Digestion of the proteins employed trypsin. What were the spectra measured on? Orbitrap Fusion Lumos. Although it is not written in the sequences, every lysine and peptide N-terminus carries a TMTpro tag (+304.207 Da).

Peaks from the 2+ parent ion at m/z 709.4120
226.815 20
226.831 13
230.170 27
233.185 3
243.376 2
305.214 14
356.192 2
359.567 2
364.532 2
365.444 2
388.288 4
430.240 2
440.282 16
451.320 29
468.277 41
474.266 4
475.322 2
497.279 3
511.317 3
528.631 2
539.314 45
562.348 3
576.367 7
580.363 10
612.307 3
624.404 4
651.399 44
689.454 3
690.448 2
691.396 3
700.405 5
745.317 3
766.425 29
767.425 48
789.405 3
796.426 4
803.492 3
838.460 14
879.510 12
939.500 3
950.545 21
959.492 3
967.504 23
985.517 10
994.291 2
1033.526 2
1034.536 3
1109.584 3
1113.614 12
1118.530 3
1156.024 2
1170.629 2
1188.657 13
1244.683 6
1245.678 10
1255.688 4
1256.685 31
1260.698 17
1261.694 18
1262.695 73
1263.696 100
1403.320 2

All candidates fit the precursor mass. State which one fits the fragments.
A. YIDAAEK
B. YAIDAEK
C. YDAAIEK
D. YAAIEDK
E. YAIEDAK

B.

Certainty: 99%
Fragment ions:
mz,ion
767.425,b4
539.314,b2
651.399,y3
468.277,b1
766.425,y4
451.320,y1
967.504,b6
950.545,y6
440.282,a1
305.214,whole tag
838.460,b5
879.510,y5
580.363,y2
700.405,precursor-18^2+
624.404,a3
562.348,y2-18
511.317,a2